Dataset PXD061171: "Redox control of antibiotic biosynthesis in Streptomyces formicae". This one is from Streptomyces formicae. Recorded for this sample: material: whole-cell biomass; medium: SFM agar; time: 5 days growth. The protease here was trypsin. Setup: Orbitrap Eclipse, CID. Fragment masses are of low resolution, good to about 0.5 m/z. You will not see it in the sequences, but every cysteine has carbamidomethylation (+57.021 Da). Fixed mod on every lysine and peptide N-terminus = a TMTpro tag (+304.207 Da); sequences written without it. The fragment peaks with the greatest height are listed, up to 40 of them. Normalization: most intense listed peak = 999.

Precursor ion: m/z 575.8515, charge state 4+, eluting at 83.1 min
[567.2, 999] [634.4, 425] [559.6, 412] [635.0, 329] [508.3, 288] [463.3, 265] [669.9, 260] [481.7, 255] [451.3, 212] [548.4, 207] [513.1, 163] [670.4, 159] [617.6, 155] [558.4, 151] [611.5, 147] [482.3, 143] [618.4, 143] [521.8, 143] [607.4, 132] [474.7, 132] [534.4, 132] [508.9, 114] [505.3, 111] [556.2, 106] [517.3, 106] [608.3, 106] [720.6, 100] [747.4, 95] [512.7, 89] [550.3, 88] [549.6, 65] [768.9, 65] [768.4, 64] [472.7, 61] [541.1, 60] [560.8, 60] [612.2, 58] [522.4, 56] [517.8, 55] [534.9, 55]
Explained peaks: 634.4 is y9++, 669.9 is y10++, 451.3 is y1, 617.6 is b9++, 607.4 is y3, 505.3 is b2, 720.6 is y4 or y11++, 747.4 is b4, 550.3 is y2
Top hit: TVLENTATVPHLLGVK
How sure: almost certain
PTMs: only the fixed ones; Theoretical neutral mass: 2299.3761 Da; Precursor error: +0.4 ppm; Matched intensity: 23%; Bonds covered: 8 of 15; Protein match: ABC-type quaternary amine transporter (KY5_4461c, A0A291QCP8); Neutral mass: 2299.377 Da; Residues the ladder does not order: T1-V2, L3-E4, N5-T6, T8-V9, P10-L13